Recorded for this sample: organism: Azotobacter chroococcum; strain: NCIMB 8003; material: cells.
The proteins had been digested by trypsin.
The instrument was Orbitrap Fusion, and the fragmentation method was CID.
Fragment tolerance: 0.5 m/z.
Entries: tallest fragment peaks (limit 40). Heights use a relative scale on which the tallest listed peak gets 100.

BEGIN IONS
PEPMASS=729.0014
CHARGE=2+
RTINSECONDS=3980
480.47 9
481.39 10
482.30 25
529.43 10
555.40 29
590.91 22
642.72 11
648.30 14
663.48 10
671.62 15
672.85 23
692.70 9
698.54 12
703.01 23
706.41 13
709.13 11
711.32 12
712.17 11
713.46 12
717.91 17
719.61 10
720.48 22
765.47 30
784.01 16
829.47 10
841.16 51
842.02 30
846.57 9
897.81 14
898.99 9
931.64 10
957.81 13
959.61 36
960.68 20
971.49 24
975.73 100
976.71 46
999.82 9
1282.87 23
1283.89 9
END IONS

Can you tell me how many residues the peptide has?
It has 13 residues.

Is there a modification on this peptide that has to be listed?
No.

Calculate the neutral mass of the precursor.
(m/z − 1.00728) × 2 = 1455.988 Da.

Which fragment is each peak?
482.30: b4+
765.47: y7+
829.47: b8-NH3+
846.57: b8+
931.64: a9+
959.61: b9+
960.68: b9+ isotope
975.73: y9+
976.71: y9+ isotope
1282.87: b12+
1283.89: b12+ isotope

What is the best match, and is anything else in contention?
LVIRPLPGLPIIR
Chance of being right: 0.98
Other candidates: none

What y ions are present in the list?
y7 and y9.